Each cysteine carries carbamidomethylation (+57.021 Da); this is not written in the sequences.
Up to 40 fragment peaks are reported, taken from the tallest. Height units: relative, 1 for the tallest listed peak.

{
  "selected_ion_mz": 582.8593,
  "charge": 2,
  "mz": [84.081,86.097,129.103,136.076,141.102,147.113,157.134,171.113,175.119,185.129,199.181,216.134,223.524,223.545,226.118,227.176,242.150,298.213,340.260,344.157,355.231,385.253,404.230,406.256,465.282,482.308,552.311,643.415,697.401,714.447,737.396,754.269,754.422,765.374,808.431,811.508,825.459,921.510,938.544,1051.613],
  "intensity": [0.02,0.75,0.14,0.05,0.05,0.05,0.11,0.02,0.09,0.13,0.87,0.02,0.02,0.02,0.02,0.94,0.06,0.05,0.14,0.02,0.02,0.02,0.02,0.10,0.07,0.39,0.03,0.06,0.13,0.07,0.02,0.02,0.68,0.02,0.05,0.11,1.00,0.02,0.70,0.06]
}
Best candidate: ILIAGNTPPLR [almost certain, 99%]
PTMs: none; Elemental formula: C53H93N15O14; Explained intensity: 88%; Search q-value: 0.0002; Taxon: Verticillium dahliae; Termini: one end was not made by the enzyme
Peaks accounted for: 86.10 (immonium L/I), 157.13 (int. IA-CO), 175.12 (y1), 185.13 (int. IA), 199.18 (a2), 227.18 (b2), 242.15 (int. IAG), 298.21 (int. LIA), 340.26 (b3), 344.16 (int. AGNT), 385.25 (y3), 404.23 (y8-H2O²⁺), 465.28 (y4-NH3), 482.31 (y4), 697.40 (y6), 737.40 (y7-NH3), 754.42 (y7), 808.43 (y8-NH3), 825.46 (y8), 921.51 (y9-NH3), 938.54 (y9)

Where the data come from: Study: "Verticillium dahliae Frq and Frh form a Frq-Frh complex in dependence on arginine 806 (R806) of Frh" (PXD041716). The sample was obtained from Verticillium dahliae JR2. Recorded for this sample: strain: JR2; material: mycelium; medium: simulated xylem medium; time: 2 days; extract: GFP pull-down eluate. Proteins were proteolysed with trypsin. Instrument of acquisition: Q Exactive HF. Charge deconvolution was applied to those fragments whose charge was readable.